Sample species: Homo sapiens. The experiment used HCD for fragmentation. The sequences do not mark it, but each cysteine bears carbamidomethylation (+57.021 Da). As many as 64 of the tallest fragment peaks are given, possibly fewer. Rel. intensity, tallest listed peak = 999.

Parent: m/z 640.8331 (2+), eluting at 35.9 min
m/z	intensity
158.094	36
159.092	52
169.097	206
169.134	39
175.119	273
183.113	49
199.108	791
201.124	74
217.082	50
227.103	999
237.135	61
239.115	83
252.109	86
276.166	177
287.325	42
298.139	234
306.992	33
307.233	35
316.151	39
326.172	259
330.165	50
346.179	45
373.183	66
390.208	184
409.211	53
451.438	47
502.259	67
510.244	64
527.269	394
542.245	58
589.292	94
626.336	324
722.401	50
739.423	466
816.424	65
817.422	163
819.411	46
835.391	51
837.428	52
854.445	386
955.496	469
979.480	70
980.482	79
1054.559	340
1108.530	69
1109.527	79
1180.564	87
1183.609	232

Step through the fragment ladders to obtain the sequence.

The precursor at m/z 640.8331 with charge 2+ has a neutral mass of 1279.652 Da.

y series, read from the C-terminus, beginning at water plus a proton (19.018):
y1 175.119: +156.101 = R
y2 276.166: +101.047 = T
y3 390.208: +114.042 = N
y4 527.269: +137.061 = H
y5 626.336: +99.067 = V
y6 739.423: +113.087 = L/I
y7 854.445: +115.022 = D
y8 955.496: +101.051 = T
y9 1054.559: +99.063 = V
y10 1183.609: +129.050 = E
Subtract the last y ion from the whole peptide (MH+): 97.05 = P

Series: b; read from: N-terminus; start: a proton (1.007):
b2 227.103: +226.096 = a gap (could be E + P, in either order)
b3 326.172: +99.069 = V
b5 542.245: +216.073 = a gap (could be D + T, or E + S, in either order)

The match is the peptide PEVTDLVHNTR. Its calculated mass is 1279.652 Da. Telling L from I takes more than these masses.

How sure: confident, 99%
Fragment assignments: y1-NH3 = 158.094 | y1 = 175.119 | int VT-H2O = 183.113 | a2 = 199.108 | int VT = 201.124 | int TD = 217.082 | b2 = 227.103 | int VH = 237.135 | int HN = 252.109 | y2 = 276.166 | int VTD-H2O = 298.139 | int VTD = 316.151 | b3 = 326.172 | int EVT = 330.165 | y3-NH3 = 373.183 | y3 = 390.208 | b4-H2O = 409.211 | y4-NH3 = 510.244 | y4 = 527.269 | b5 = 542.245 | y5 = 626.336 | y6-NH3 = 722.401 | y6 = 739.423 | y7-NH3 = 837.428 | y7 = 854.445 | y8 = 955.496 | y9 = 1054.559 | y10 = 1183.609